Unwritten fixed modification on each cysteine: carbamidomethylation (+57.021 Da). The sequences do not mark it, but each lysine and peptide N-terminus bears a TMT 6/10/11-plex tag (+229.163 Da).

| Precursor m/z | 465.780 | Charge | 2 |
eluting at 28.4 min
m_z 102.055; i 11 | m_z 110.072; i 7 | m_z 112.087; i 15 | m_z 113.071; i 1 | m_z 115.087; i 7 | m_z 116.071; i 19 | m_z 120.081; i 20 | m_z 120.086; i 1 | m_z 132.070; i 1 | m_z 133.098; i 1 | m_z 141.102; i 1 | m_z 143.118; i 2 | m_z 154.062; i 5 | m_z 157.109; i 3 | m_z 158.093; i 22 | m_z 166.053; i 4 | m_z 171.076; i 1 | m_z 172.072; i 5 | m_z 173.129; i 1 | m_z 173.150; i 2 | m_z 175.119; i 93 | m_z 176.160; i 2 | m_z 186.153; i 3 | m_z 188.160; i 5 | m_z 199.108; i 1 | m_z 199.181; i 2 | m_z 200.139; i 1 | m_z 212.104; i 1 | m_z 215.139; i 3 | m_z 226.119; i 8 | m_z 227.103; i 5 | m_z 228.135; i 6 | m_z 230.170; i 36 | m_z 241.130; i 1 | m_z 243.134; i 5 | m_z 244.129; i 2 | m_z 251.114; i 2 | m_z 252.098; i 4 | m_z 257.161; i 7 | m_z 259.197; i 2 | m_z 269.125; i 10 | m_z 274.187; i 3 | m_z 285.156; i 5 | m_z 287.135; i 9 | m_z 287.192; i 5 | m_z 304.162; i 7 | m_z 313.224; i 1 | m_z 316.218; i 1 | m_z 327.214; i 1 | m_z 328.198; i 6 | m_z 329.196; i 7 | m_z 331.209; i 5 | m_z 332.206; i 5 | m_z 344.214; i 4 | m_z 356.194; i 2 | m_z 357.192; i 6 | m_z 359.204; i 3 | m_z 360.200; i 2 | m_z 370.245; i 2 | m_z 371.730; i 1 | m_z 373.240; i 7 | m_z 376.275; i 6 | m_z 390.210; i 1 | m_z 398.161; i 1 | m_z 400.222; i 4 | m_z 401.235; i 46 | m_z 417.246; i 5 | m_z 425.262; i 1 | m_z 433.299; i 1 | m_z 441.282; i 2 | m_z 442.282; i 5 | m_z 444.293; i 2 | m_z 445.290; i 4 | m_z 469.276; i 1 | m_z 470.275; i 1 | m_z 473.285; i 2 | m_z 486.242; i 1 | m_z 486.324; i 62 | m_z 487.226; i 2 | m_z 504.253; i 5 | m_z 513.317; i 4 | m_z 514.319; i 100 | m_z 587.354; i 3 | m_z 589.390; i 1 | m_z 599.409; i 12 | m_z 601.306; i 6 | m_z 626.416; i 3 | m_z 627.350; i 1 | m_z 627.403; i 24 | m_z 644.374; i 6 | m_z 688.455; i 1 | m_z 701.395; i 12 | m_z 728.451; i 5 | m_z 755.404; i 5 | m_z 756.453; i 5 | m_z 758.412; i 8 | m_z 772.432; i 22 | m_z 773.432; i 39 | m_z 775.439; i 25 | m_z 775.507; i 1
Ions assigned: y(1) +R (175.119); y(2) +E (304.162); y(3) +I (417.246); y(5) +GL (587.354); y(6) +G (644.374); b(1) +G (287.192); b(2) +G (344.214); b(3) +G (401.235); b(4) +L (514.319); b(5) +I (627.403); b(6) +E (756.453); y(1)-H2O (157.109); y(1)-NH3 (158.093); y(2)-NH3 (287.135); y(3)-NH3 (400.222); y(6)-NH3 (627.350); a(1) (259.197); a(2) (316.218); a(3) (373.240); a(4) (486.324); a(5) (599.409); a(6) (728.451); int. IE-CO (215.139); int. GGL (228.135); int. IE (243.134); immonium E (102.055); immonium R-NH3 (112.087); tag ion (230.170)
Top candidate: GGGLIER
Probability: 0.90
PTMs: only the fixed ones; Formula: C37[13C]4H72N11[15N]O12; Matched intensity: 59%; Bond coverage: 6 of 6; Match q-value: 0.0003; Source protein: ADP-ribosylhydrolase ARH1 (Adprh, P54923); Species: Mus musculus; Order not shown by the fragments: none

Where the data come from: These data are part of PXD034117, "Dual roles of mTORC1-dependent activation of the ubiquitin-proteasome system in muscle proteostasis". Derived from Mus musculus. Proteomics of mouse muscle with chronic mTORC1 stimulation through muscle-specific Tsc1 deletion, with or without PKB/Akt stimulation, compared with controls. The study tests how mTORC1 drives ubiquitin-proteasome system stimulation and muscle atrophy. The sample was digested using trypsin. Tandem mass spectra were obtained on Q Exactive HF.